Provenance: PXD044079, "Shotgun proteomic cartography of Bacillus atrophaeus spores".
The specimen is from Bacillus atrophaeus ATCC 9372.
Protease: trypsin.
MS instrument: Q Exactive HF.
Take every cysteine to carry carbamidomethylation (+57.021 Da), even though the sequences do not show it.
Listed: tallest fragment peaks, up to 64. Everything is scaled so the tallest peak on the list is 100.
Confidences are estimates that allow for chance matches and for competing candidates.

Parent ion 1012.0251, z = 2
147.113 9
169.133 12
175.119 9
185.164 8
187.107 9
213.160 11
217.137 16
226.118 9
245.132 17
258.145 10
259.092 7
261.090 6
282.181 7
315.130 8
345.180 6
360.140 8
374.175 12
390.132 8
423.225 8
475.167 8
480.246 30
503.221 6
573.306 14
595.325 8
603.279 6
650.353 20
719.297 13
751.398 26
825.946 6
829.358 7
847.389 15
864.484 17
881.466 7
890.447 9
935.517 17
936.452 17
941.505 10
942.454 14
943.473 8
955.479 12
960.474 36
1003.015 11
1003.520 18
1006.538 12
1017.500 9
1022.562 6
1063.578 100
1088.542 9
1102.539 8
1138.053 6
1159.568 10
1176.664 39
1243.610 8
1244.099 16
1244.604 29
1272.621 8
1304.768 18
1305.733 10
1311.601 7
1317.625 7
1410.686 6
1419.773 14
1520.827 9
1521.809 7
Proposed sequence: LMEETDKIGAALTGLGFEK 99%
Elemental formula: C89H147N21O30S
Monoisotopic mass: 2022.0343 Da
Bonds covered: 16 of 18
Precursor neutral mass: 2022.036 Da
Stretches of unproven order: G14-L15, F17-E18
Interpreted peaks:
y1 147.113
y3 423.225
y4 480.246
y6 650.353
y7 751.398
y8 864.484
y9 935.517
y11 1063.578
y12 1176.664
y13 1304.768
y14 1419.773
y15 1520.827
y18^2+ 955.479
b2 245.132
b3 374.175
b4 503.221
b6 719.297
b7 847.389
b8 960.474
b9 1017.500
b10 1088.542
b11 1159.568
y2-H2O 258.145
y17-NH3^2+ 881.466
b8-H2O 942.454
a2 217.137
p-H2O^2+ 1003.015
p-NH3^2+ 1003.520
int(EE) 259.092
int(ME) 261.090
int(TDK) 345.180
int(EET) 360.140
int(MEE) 390.132
int(EETD) 475.167